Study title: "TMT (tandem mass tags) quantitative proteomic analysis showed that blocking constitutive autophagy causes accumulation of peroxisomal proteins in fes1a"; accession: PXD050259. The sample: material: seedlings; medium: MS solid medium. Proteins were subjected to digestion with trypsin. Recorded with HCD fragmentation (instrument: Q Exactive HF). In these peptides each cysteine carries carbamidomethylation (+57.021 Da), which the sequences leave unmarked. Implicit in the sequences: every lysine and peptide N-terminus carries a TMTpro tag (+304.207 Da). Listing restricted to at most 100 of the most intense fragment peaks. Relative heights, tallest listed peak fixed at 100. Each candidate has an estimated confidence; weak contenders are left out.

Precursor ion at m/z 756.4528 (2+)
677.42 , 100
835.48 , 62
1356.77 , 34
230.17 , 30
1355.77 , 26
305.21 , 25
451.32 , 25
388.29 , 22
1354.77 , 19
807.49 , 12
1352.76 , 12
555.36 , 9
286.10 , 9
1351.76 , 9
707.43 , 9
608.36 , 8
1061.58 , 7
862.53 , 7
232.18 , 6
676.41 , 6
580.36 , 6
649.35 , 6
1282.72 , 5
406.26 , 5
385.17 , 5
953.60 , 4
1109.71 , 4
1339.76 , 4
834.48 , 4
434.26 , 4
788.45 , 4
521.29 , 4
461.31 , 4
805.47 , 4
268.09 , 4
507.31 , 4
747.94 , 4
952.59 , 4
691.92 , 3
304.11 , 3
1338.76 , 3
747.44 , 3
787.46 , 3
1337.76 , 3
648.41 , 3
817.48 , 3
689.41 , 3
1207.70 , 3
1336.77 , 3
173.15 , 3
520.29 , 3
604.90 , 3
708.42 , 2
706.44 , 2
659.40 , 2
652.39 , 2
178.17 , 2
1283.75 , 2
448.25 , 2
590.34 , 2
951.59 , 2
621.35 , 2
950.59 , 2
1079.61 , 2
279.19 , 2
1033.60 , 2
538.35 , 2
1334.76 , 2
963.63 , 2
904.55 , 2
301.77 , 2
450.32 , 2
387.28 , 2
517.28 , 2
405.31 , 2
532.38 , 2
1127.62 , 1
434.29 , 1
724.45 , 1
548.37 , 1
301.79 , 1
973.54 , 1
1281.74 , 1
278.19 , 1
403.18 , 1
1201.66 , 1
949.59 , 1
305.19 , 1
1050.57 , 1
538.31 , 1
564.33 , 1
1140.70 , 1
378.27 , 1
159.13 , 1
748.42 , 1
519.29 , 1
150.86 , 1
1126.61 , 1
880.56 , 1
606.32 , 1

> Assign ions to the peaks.
y(3) (677.42); b(5) (835.48); intact tag (305.21); y(1) (451.32); a(5) (807.49); b(4) (707.43); b(3) (608.36); b(7) (1061.58); y(2) (580.36); b(1) (406.26); y(4)-NH3 (788.45); y(4) (805.47); b(2) (507.31); precursor-H2O++ M+1 (747.94); precursor-H2O++ (747.44); y(4)-H2O (787.46); b(5)-H2O (817.48); b(4)-H2O (689.41); y(3)-H2O (659.40); b(3)-H2O (590.34); y(5) (904.55); y(1)-NH3 (434.29); a(1) (378.27)

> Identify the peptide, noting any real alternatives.
TTTVQPEK, 99%

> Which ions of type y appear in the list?
y1, y2, y3, y4 and y5.